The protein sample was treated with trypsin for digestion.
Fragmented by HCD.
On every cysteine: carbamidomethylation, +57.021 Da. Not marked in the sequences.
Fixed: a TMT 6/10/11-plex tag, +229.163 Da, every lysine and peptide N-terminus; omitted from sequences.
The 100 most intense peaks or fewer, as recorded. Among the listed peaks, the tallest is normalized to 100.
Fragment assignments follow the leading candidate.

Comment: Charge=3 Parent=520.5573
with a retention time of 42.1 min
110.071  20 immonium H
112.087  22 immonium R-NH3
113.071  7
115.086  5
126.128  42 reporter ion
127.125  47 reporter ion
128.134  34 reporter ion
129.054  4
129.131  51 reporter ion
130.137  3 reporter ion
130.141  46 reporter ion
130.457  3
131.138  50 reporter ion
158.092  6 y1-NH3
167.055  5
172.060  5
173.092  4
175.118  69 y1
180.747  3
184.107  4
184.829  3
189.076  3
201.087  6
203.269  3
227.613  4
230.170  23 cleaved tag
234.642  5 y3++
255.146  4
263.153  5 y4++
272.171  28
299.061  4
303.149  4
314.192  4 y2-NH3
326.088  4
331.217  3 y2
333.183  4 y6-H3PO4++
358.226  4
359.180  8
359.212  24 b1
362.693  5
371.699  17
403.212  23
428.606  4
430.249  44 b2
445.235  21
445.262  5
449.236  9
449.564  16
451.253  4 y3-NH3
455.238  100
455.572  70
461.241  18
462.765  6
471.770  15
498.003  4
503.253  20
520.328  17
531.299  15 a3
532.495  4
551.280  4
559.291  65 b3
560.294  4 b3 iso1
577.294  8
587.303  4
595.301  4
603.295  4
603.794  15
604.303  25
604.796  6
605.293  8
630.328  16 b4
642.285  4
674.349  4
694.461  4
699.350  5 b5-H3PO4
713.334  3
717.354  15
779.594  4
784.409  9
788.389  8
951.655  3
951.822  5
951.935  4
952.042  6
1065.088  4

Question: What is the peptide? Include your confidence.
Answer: {"EAEAS[Phospho]AS[Phospho]GHRR": "almost certain, 99%"}

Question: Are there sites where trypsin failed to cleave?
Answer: Missed sites: 1, after R10.

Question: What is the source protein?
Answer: Ion transport domain-containing protein (CHLRE_01g022150v5, A8HPX4), residues 140 to 150.

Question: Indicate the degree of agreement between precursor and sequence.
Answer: Theory gives m/z 520.5571; the error is then +0.5 ppm.